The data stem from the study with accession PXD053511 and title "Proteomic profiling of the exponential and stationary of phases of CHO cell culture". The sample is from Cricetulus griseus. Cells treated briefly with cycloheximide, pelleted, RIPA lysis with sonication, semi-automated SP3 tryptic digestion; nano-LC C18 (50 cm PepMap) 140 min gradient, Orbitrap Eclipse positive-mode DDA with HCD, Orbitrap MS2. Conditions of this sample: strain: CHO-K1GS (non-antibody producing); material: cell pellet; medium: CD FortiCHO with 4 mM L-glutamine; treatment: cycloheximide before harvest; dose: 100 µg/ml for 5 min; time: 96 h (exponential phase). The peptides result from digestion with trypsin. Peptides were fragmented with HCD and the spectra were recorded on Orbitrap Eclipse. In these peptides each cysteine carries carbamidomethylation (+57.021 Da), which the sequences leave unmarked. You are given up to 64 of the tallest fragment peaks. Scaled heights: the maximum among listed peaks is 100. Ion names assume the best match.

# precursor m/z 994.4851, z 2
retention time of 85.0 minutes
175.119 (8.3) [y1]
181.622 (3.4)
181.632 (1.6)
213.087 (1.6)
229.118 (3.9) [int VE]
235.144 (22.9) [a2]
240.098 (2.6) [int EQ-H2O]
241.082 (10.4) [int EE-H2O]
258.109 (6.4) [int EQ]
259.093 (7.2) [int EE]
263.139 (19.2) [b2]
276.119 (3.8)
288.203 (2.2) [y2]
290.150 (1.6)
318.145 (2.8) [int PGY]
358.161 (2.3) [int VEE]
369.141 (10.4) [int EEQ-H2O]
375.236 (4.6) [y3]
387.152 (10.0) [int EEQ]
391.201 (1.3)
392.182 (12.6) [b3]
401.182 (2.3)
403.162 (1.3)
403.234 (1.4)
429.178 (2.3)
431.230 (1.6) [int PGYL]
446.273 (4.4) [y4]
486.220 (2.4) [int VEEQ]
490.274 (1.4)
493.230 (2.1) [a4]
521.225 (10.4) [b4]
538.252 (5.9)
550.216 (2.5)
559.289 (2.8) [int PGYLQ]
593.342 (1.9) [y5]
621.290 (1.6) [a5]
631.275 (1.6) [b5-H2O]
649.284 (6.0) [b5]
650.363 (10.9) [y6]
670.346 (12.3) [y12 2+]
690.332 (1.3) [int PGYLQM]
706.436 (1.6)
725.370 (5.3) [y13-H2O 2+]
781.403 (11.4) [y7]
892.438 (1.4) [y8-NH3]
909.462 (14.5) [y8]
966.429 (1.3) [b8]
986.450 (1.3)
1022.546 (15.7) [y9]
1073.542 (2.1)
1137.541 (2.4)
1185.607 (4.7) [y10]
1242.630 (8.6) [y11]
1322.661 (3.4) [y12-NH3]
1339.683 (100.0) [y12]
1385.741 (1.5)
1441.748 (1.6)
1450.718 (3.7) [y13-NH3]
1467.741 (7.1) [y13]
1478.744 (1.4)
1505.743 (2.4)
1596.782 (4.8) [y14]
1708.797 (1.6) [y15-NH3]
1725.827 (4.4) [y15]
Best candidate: YVEEQPGYLQMGFASIR
Reliability: very high, 99%
Formula: C90H134N22O27S; Monoisotopic mass: 1986.9509 Da; Precursor mass error: +2.4 ppm; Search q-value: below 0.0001; Observed mass: 1986.956 Da